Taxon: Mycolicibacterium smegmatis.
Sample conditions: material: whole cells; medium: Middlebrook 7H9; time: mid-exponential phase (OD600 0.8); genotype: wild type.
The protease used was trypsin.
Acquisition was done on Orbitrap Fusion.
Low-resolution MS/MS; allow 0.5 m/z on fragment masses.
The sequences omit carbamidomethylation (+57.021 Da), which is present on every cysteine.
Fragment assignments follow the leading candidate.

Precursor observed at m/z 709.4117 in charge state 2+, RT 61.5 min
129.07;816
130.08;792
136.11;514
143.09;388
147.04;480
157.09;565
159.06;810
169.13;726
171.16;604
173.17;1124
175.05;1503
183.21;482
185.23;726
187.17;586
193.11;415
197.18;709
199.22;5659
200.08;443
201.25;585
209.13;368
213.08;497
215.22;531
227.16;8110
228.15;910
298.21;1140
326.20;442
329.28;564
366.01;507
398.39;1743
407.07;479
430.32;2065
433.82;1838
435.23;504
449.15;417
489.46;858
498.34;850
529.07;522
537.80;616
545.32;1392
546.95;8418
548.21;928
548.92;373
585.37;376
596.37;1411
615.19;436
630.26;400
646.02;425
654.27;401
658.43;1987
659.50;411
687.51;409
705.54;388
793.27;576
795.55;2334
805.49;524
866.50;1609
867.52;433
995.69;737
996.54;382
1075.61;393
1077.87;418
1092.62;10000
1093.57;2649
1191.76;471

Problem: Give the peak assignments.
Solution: 175.05 = y1 +R, 430.32 = y4 +AAL, 545.32 = y5 +D, 658.43 = y6 +L, 795.55 = y7 +H, 398.39 = y7²⁺, 866.50 = y8 +A, 433.82 = y8²⁺, 995.69 = y9 +E, 498.34 = y9²⁺, 1092.62 = y10 +P, 546.95 = y10²⁺, 1191.76 = y11 +V, 596.37 = y11²⁺, 227.16 = b2 +LL, 326.20 = b3 +V, 157.09 = y1-H2O, 489.46 = y9-H2O²⁺, 1075.61 = y10-NH3, 209.13 = b2-H2O, 199.22 = a2, 298.21 = a3, 659.50 = y6+i, 867.52 = y8+i, 996.54 = y9+i, 1093.57 = y10+i

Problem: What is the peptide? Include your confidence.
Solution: LLVPEAHLDAALR
Confidence: high, 99%

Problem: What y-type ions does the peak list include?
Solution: y1, y4, y5, y6, y7, y8, y9, y10 and y11.

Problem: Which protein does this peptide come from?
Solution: Nuclease (MSMEI_0363, I7G300), residues 500 to 512.

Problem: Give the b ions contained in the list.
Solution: b2 and b3.

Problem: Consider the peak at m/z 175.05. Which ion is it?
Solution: The peak at m/z 175.05 is y1: the last residue (R), charge 1+.